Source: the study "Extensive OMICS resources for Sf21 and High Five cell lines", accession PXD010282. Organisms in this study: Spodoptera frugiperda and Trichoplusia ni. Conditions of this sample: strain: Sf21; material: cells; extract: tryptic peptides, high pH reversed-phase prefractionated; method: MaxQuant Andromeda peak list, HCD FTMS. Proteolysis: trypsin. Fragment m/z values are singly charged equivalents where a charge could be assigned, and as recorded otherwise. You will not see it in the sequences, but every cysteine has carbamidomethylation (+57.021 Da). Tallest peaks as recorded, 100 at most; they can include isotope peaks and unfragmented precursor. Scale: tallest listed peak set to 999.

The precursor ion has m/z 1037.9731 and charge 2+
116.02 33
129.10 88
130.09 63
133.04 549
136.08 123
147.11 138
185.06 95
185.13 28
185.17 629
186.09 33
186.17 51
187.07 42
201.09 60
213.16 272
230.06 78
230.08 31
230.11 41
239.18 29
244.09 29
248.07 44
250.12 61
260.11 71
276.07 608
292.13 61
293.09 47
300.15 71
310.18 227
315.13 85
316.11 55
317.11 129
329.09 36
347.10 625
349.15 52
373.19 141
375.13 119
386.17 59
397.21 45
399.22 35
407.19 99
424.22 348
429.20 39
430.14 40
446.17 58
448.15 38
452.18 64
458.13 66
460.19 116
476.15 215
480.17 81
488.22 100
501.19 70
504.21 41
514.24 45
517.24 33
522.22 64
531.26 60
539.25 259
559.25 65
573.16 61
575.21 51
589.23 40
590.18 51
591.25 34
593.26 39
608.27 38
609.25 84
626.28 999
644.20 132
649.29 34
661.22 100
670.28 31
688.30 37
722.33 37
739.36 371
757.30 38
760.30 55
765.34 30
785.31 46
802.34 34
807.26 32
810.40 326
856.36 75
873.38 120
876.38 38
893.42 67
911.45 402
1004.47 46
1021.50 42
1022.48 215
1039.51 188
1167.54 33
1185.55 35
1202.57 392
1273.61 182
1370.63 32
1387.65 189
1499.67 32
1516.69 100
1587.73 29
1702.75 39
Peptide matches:
#1 LVCDAENAYQTAISDNYK 99%
Mods: only the fixed ones | Formula: C88H135N23O33S | Calculated monoisotopic mass: 2073.9313 Da | Precursor error: +0.2 ppm | Backbone bonds with an ion: 15 of 17 | Neutral mass: 2073.932 Da | Stretches of unproven order: L1-V2, Y9-Q10
What each peak is: 626.28 y5+, 185.17 a2+, 347.10 int CDA, 276.07 int CD, 133.04 imm C(cam), 911.45 y8+, 1202.57 y10+, 739.36 y6+, 424.22 y3+, 810.40 y7+, 213.16 b2+, 539.25 y4+, 310.18 y2+, 1022.48 y9-NH3+, 476.15 int CDAE, 1387.65 y12+, 1273.61 y11+, 373.19 b3+, 147.11 y1+, 317.11 int SDN, 136.08 imm Y, 873.38 b8+, 375.13 int VCD, 488.22 b4+, 1516.69 y13+, 407.19 y3-NH3+, 129.10 y1-H2O+, 315.13 int AEN, 609.25 y5-NH3+, 480.17 int SDNY, 856.36 b8-NH3+, 260.11 int VC, 559.25 b5+, 522.22 y4-NH3+, 130.09 y1-NH3+, 292.13 int YQ, 201.09 int AE, 386.17 int AENA, 446.17 int VCDA, 316.11 int DAE, 349.15 int NAY, 186.17 a2+ 13C, 785.31 b7-NH3+, 248.07 int CD-CO, 187.07 int DA, 1021.50 y9-H2O+, 230.11 int QT, 1702.75 y15+, 608.27 y5-H2O+, 688.30 b6+, 722.33 y6-NH3+, 1185.55 y10-NH3+, 802.34 b7+, 186.09 int NA, 1499.67 y13-NH3+, 1370.63 y12-NH3+, 670.28 b6-H2O+, 230.08 int DN, 244.09 int EN, 1587.73 y14+, 185.13 int AI